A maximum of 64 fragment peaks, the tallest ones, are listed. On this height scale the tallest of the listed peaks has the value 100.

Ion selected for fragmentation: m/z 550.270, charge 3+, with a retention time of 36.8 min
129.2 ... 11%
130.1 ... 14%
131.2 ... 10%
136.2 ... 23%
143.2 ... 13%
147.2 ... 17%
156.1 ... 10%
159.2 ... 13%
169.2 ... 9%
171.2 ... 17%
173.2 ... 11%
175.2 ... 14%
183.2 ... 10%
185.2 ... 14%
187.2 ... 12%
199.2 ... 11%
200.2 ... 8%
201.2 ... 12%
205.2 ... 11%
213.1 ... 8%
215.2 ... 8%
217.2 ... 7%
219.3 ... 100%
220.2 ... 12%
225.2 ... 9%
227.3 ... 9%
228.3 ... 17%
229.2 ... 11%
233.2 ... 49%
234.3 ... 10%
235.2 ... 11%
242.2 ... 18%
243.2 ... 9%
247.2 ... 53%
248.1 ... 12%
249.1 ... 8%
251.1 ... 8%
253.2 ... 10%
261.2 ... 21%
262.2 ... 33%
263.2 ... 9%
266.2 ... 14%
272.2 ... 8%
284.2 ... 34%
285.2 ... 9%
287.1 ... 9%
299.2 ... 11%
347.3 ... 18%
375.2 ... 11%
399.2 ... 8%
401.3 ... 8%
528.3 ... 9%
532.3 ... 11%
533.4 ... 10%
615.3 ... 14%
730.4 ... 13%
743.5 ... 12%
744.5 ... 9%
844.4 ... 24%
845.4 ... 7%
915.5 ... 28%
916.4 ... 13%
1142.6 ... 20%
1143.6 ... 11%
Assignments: 147.2 = y(1), 284.2 = y(2), 399.2 = y(3), 528.3 = y(4), 615.3 = y(5), 730.4 = y(6), 844.4 = y(7), 915.5 = y(8), 1142.6 = y(11), 247.2 = b(2), 130.1 = y(1)-NH3, 266.2 = y(2)-H2O, 219.3 = a(2), 845.4 = y(7) isotope, 916.4 = y(8) isotope, 1143.6 = y(11) isotope
Possible sequences:
- VFLFGGLANDSEDHK: firm, 99%
PTMs: none
Calculated mass: 1647.7893 Da
Intensity explained: 38%
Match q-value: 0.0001
Taxon: Apis mellifera
Order not fixed by the main ion series: V1-F2, L3-F4, G5-L7

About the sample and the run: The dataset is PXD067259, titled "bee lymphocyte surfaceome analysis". Species sampled: Apis mellifera. Recorded for this sample: material: hemocytes; extract: cell-surface tryptic shaving peptides. Proteins were cut into peptides with trypsin. Instrument = Orbitrap Exploris 240; fragmentation = HCD. Expect fragment mass errors of up to 0.5 m/z.